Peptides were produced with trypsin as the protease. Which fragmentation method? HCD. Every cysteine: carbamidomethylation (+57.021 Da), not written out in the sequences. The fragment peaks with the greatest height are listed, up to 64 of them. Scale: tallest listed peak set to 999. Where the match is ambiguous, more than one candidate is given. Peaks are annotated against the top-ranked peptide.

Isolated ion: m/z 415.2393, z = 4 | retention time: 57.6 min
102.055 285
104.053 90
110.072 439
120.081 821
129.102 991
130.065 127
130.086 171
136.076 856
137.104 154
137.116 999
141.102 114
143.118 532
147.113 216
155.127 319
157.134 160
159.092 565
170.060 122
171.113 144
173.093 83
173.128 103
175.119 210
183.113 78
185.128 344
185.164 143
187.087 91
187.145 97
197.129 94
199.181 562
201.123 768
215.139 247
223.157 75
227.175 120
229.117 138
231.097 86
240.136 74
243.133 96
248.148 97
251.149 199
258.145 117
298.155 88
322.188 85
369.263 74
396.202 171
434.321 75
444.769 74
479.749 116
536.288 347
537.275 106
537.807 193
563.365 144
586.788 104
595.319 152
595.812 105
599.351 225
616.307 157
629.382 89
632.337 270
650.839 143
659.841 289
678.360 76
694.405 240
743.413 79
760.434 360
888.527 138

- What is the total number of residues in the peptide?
  The peptide has 13 residues.

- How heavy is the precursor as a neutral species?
  That works out to 1656.928 Da: (m/z − 1.00728) × 4.

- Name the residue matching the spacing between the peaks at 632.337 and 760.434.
  The spacing of 128.097 matches lysine (K), whose residue mass is 128.095.

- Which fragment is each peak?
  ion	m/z
immonium E	102.055
y1-18	129.102
y1-17	130.086
y1	147.113
immonium W	159.092
a2	199.181
b2	227.175
y2-18	258.145
y7(2+)	444.769
y8(2+)	537.807
y9(2+)	595.319
y5	632.337
y10-18(2+)	650.839
y10(2+)	659.841
y6	760.434
y7	888.527

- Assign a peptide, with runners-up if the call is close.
    ILIEDWKKAREEK, probability 0.99